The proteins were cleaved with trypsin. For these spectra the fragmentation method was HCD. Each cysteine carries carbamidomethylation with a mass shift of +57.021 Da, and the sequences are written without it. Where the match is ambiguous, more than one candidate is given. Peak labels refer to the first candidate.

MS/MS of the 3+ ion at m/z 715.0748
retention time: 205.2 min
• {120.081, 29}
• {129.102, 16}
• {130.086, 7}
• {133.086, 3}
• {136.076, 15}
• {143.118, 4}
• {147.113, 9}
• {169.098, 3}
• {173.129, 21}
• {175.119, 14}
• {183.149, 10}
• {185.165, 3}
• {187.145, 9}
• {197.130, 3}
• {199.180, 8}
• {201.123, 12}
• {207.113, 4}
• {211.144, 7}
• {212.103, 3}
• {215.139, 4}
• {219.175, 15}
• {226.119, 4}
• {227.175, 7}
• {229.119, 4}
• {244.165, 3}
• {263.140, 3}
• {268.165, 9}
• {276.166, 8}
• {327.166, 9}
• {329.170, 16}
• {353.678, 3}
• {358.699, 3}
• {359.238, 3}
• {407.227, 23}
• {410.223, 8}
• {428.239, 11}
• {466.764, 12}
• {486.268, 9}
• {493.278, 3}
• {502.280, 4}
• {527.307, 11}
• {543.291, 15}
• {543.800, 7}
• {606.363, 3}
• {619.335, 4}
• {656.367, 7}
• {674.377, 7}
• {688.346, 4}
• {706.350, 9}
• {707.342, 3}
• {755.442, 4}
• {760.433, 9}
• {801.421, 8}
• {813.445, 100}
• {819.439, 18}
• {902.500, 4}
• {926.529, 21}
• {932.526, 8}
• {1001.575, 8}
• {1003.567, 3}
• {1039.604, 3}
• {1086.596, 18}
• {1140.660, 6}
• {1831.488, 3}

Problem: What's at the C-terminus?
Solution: Arginine (R)

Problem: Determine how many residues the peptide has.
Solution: Residue count: 22.

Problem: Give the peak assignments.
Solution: 175.119 -> y1 | 276.166 -> y2 | 619.335 -> y5 | 358.699 -> y6++ | 813.445 -> y7 | 407.227 -> y7++ | 926.529 -> y8 | 1039.604 -> y9 | 1140.660 -> y10 | 606.363 -> y11++ | 169.098 -> b2 | 226.119 -> b3 | 327.166 -> b4 | 706.350 -> b9 | 819.439 -> b10 | 932.526 -> b11 | 1003.567 -> b12 | 688.346 -> b9-H2O | 801.421 -> b10-H2O | 1086.596 -> b13-H2O | 183.149 -> LP-CO internal | 187.145 -> TL-CO internal | 197.130 -> TL-H2O internal | 199.180 -> LL-CO internal | 211.144 -> LP internal | 215.139 -> TL internal | 227.175 -> LL internal | 493.278 -> PGPAGL internal

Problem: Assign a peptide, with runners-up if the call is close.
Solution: PAGTPGPAGLLATLLPPLTETR
Assignment confidence: 99%

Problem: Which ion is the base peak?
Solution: The ion y7 gives the peak at m/z 813.445; it corresponds to the last 7 residues (PPLTETR), charge 1+.

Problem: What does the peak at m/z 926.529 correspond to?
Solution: The ion y8 gives the peak at m/z 926.529; it corresponds to the last 8 residues (LPPLTETR), charge 1+.